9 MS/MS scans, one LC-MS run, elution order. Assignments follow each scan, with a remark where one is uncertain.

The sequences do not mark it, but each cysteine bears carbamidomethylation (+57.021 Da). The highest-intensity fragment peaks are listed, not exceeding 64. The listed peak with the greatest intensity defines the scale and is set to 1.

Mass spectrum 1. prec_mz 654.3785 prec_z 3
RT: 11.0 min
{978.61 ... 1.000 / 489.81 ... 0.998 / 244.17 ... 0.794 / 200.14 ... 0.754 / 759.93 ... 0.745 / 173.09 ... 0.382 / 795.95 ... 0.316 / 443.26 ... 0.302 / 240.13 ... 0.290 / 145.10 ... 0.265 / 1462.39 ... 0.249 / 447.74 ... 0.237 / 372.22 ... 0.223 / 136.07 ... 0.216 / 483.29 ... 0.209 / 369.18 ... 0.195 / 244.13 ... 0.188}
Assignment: TAAKAPAAETAPAAKKPAAPK
Chance of being right: 90%
Modified residues: none | Molecular formula: C87H149N25O26 | Observed mass: 1960.114 Da
Peak annotations:
978.61  y_10
489.81  y_10++
244.17  y_2
200.14  int. AK
759.93  y_16++
173.09  b_2
443.26  b_5
240.13  int. APA
145.10  a_2
447.74  b_10-H2O++
372.22  b_4
483.29  y_5
369.18  int. PAAE
244.13  b_3

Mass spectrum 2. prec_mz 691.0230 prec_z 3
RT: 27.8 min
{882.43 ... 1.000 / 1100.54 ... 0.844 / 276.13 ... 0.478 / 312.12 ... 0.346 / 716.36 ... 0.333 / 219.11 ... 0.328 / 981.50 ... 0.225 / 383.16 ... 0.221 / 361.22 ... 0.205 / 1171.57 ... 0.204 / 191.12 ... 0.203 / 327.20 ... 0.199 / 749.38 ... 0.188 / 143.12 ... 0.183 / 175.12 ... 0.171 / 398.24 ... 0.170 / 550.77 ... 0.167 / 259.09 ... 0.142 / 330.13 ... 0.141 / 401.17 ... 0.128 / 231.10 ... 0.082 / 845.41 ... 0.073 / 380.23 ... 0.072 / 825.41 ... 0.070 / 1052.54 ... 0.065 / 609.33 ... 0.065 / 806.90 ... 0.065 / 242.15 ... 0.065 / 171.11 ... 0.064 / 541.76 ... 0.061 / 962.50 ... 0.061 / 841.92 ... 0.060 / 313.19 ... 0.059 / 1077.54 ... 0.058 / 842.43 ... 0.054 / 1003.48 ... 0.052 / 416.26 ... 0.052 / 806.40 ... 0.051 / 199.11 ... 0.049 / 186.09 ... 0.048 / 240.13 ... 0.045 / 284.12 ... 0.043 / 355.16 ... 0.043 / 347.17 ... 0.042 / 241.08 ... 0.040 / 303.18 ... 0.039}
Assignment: FAGIANPTKAPGTEGGGELQR
Chance of being right: 99%
Modified residues: none | Molecular formula: C89H143N27O30 | Observed mass: 2070.047 Da
Peak annotations:
1100.54  y_11
276.13  b_3
716.36  y_7
219.11  b_2
1171.57  y_12
191.12  a_2
327.20  int. PTK
749.38  y_15++
143.12  int. GI-CO
175.12  y_1
398.24  int. PTKA
550.77  y_11++
231.10  int. TE
845.41  y_8
806.90  y_16++ isotope
242.15  int. LQ
171.11  int. GI
541.76  y_11-H2O++
962.50  y_20++
841.92  y_17++
313.19  int. AGIA
1003.48  y_10
416.26  y_3
806.40  y_16++
199.11  int. PT
186.09  int. AN
303.18  y_2

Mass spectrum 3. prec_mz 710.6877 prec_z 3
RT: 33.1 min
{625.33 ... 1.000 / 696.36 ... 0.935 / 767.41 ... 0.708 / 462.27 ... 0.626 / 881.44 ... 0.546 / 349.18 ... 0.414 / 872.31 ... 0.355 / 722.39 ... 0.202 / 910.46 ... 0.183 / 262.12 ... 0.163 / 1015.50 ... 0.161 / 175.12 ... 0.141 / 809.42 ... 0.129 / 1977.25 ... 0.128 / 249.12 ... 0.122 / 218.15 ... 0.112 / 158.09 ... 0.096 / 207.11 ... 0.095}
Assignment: VKAVDTTGAGDSFNAAYLSSR
Chance of being right: 90%
Modified residues: none | Molecular formula: C91H144N26O33 | Observed mass: 2129.041 Da
Peak annotations:
625.33  y_5
696.36  y_6
767.41  y_7
462.27  y_4
881.44  y_8
349.18  y_3
262.12  int. FN
1015.50  b_11
175.12  y_1
158.09  y_1-NH3

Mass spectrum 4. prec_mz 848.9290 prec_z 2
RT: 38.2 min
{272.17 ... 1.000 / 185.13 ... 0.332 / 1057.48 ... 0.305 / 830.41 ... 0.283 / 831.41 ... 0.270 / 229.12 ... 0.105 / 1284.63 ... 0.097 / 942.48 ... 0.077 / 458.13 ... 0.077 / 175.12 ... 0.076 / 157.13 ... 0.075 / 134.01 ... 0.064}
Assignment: ALVENLDGELQQDPR
Chance of being right: 90%
Modified residues: none | Molecular formula: C71H117N21O27 | Observed mass: 1695.843 Da
Peak annotations:
272.17  y_2
185.13  b_2
1057.48  y_9
229.12  int. VE
1284.63  y_11
942.48  y_8
175.12  y_1
157.13  a_2

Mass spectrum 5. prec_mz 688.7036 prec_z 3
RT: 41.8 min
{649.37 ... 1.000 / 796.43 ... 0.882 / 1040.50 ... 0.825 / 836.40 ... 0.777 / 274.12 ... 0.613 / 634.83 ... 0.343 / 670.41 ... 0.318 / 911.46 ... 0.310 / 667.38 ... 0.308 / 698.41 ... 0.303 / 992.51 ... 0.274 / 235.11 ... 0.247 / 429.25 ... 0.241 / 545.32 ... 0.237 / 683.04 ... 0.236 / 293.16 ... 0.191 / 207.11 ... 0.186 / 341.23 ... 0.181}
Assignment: ALRPM[Oxidation]LPTKEDFPYTIR
Chance of being right: 90%
Modified residues: oxidation on M5 | Molecular formula: C94H150N24O26S | Observed mass: 2063.089 Da
Peak annotations:
649.37  y_5
796.43  y_6
1040.50  y_8
634.83  b_11++
911.46  y_7
698.41  b_6
293.16  b_5++
341.23  b_3

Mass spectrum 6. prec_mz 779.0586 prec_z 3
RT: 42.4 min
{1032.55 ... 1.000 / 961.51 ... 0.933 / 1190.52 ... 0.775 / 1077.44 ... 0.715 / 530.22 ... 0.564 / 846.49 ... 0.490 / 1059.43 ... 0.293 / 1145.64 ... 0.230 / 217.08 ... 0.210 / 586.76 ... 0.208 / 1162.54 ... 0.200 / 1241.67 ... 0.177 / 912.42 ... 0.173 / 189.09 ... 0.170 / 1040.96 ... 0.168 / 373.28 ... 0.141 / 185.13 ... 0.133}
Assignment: SEETRDSNGTLLADGDTVTLIK
Chance of being right: 90%
Modified residues: none | Molecular formula: C96H163N27O40 | Observed mass: 2334.154 Da
Peak annotations:
1032.55  y_10
961.51  y_9
1190.52  b_11
1077.44  b_10
530.22  b_10-H2O++
846.49  y_8
1059.43  b_10-H2O
1145.64  y_11
217.08  b_2
586.76  b_11-H2O++
189.09  a_2
373.28  y_3
185.13  int. LA

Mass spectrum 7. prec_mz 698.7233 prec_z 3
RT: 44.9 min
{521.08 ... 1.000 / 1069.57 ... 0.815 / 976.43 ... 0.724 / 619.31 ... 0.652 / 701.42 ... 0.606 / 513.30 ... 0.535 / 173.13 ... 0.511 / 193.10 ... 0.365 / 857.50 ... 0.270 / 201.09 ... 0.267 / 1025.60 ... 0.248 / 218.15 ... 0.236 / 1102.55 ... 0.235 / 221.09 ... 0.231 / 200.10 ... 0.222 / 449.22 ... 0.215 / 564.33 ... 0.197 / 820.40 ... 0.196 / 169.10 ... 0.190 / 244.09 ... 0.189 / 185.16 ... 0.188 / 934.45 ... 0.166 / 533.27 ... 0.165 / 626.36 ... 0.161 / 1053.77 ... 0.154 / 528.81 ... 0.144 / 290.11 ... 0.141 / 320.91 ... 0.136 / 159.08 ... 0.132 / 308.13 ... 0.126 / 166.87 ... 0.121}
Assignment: TSRPLAISAGDPAGVGAEIIAK
Chance of being right: 60%
Other possibilities: something unlisted (confidence 40%)
Observed mass: 2093.148 Da
Peak annotations:
1069.57  b_11
701.42  y_7
513.30  y_11++
857.50  y_9
1025.60  y_11
218.15  y_2
626.36  b_6

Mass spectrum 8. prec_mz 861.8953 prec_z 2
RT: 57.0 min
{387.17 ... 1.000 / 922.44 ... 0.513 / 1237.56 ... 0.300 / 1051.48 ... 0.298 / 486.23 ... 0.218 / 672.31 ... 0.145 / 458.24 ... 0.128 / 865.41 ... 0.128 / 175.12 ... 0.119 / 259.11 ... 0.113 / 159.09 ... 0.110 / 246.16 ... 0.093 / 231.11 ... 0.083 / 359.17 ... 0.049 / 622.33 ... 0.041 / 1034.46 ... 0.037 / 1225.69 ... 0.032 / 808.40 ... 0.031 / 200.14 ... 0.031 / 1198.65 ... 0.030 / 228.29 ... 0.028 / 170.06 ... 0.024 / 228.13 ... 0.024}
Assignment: [Gln->pyro-Glu]-QFQVWEGGGEYNVAR
Chance of being right: 99%
Modified residues: cyclisation to pyroglutamate on the N-terminus | Molecular formula: C78H107N21O24 | Observed mass: 1721.776 Da
Peak annotations:
387.17  b_3
922.44  y_9
1237.56  y_11
1051.48  y_10
486.23  b_4
672.31  b_5
458.24  a_4
865.41  y_8
175.12  y_1
259.11  b_2
159.09  imm(W)
246.16  y_2
231.11  a_2
359.17  a_3
622.33  y_5
808.40  y_7
200.14  int. QV-CO
228.13  int. QV

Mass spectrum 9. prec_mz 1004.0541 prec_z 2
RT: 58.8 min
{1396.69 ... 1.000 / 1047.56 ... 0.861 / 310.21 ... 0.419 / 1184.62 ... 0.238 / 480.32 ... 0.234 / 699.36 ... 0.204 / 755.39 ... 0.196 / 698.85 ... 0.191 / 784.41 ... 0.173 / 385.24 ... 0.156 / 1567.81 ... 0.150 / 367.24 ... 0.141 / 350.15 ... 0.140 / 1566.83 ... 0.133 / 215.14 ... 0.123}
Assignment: ITLLGLPDHPGVSSQIFGR
Chance of being right: 90%
Modified residues: none | Molecular formula: C91H147N25O26 | Observed mass: 2006.094 Da
Peak annotations:
1396.69  y_13
1047.56  y_10
310.21  b_3-H2O
1184.62  y_11
480.32  b_5-H2O
755.39  y_14++
698.85  y_13++
385.24  int. TLLG
350.15  int. PDH
215.14  b_2

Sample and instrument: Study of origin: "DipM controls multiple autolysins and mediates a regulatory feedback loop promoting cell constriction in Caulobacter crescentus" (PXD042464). Sampled organism(s): Caulobacter vibrioides. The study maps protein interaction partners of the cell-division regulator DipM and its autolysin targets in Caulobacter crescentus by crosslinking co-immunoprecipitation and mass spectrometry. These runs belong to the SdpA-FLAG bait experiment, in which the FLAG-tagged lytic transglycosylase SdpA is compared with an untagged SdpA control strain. Sample details: strain: NA1000 derivative; material: cells; extract: anti-FLAG co-immunoprecipitation after formaldehyde crosslinking. Digested with trypsin. MS instrument: Q Exactive Plus | fragmentation: HCD.